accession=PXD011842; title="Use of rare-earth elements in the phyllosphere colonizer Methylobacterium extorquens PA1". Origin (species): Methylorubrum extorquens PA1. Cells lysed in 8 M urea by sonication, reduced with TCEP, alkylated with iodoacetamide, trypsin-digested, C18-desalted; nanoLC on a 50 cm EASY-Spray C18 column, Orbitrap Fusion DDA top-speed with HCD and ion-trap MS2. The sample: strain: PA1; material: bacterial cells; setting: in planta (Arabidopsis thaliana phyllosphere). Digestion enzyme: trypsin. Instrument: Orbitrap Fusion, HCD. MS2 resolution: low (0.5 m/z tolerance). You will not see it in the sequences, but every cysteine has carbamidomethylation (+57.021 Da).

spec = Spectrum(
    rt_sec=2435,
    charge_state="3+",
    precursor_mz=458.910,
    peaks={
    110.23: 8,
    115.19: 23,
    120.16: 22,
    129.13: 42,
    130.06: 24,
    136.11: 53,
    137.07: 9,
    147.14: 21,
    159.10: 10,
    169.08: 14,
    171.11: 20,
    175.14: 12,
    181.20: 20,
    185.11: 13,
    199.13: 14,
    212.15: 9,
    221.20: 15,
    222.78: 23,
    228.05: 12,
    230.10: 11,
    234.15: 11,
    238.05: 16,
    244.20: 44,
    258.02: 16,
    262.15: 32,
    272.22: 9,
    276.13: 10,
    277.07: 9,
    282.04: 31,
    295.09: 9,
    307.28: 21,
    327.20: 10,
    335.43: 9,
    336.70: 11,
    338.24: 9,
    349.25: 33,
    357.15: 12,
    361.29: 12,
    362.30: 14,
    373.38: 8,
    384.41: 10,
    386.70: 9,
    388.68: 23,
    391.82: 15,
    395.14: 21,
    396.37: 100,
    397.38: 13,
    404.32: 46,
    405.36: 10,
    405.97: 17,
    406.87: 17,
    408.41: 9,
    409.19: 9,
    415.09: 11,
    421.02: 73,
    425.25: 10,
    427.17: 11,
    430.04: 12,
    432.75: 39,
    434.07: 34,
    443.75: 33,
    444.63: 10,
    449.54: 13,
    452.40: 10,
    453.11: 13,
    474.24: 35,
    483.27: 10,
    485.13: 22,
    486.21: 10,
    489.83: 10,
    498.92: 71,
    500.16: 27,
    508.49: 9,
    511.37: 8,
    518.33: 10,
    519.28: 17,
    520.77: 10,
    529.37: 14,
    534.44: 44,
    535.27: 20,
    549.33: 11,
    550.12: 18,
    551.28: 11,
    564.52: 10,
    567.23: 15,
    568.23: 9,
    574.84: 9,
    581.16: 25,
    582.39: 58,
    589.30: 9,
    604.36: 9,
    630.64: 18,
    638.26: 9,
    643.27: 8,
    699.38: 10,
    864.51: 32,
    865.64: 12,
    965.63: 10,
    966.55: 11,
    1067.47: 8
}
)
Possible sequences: {"GGPPTTPWHSLPK": "99%"}
Elemental formula: C64H95N17O17
Calculated monoisotopic mass: 1373.7092 Da
Explained intensity: 23%
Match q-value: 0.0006
From protein: Adenine deaminase (ade, A0AAX3WAQ3)
Residues: 261-273
Species: Methylorubrum extorquens
Neutral mass: 1373.708 Da
Residues whose order the peaks leave open: P4-T5, W8-S10
Matched peaks:
147.14	y1 +K
244.20	y2 +P
357.15	y3 +L
384.41	y6^2 +WHS
864.51	y7 +P
432.75	y7^2
965.63	y8 +T
483.27	y8^2
582.39	y10^2 +PT
421.02	y11^3 +P
115.19	b2 +GG
212.15	b3 +P
511.37	b6 +PTT
129.13	y1-H2O
453.11	parent-H2O^3
110.23	imm. H
159.10	imm. W
865.64	y7 iso1